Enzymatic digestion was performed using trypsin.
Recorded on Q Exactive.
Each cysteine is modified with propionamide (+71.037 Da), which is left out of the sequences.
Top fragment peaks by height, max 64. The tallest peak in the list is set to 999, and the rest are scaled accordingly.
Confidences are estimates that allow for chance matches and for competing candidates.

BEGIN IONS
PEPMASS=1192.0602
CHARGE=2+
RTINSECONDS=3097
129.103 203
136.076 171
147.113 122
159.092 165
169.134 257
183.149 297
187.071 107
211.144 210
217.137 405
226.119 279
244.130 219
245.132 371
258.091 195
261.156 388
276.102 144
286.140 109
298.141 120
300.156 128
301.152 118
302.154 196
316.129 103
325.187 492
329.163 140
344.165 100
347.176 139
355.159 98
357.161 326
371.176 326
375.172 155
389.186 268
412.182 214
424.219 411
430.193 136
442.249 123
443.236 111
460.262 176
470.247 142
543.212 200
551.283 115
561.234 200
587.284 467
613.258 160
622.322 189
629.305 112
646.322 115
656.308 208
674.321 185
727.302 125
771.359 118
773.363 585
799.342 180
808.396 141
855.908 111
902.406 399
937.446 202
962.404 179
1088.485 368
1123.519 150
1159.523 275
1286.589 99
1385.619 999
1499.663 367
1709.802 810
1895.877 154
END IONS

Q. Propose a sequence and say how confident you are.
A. IMGSVGEPINPEAWEWYYNK, probability 99%

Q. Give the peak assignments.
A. 1385.619 is y10 | 1709.802 is y13 | 773.363 is y5 | 325.187 is internal PIN | 587.284 is y4 | 424.219 is y3 | 217.137 is a2 | 902.406 is y6 | 261.156 is y2 | 245.132 is b2 | 1088.485 is y7 | 1499.663 is y11 | 371.176 is b4-H2O | 183.149 is internal PI-CO | 1159.523 is y8 | 389.186 is b4 | 244.130 is y2-NH3 | 412.182 is internal NPEA | 211.144 is internal PI | 656.308 is b7-H2O | 129.103 is y1-H2O | 302.154 is b3 | 258.091 is internal MGS-H2O | 622.322 is internal PINPEA | 674.321 is b7 | 799.342 is internal PEAWEW | 136.076 is imm(Y) | 159.092 is imm(W) | 375.172 is internal MGSV | 1895.877 is y15 | 276.102 is internal MGS | 470.247 is b5-H2O | 147.113 is y1 | 298.141 is internal PEA | 301.152 is internal GSVG | 646.322 is a7 | 551.283 is internal PINPE | 286.140 is internal VGE | 187.071 is internal GE | 316.129 is internal WE

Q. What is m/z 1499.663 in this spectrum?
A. The peak at m/z 1499.663 is y11: the last 11 residues (NPEAWEWYYNK), charge 1+.

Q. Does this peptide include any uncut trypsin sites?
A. Missed sites: 0.

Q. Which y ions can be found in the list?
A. y1, y2, y3, y4, y5, y6, y7, y8, y10, y11, y13 and y15.